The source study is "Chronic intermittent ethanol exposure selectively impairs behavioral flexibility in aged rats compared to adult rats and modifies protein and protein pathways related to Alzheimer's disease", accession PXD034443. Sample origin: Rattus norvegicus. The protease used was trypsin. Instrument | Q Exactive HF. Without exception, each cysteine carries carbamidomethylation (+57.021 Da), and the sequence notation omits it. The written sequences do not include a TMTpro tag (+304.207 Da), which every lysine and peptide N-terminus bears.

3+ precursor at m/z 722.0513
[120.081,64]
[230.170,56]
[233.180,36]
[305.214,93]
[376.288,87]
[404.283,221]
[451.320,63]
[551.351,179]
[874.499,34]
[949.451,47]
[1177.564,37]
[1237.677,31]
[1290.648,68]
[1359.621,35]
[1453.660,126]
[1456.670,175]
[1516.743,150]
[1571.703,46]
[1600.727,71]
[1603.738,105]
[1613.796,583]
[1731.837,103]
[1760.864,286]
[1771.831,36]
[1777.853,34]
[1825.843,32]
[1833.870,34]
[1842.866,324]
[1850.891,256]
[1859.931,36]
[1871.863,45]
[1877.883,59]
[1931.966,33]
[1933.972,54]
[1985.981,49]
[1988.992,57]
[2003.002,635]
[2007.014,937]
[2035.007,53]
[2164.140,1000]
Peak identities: 451.32 = y1; 1177.56 = y7; 1290.65 = y8; 1516.74 = y10; 1613.80 = y11; 1760.86 = y12; 404.28 = b1; 551.35 = b2; 874.50 = b5; 1237.68 = b8; 376.29 = a1; 2164.14 = precursor; 120.08 = Imm-F; 305.21 = tag ion
Top candidate: VFPPEIVEQMGCK and a sodium ion in place of a proton (+21.982 Da), position not fixed by the fragments (0.90)
From protein: Vesicle-fusing ATPase (Nsf, Q9QUL6)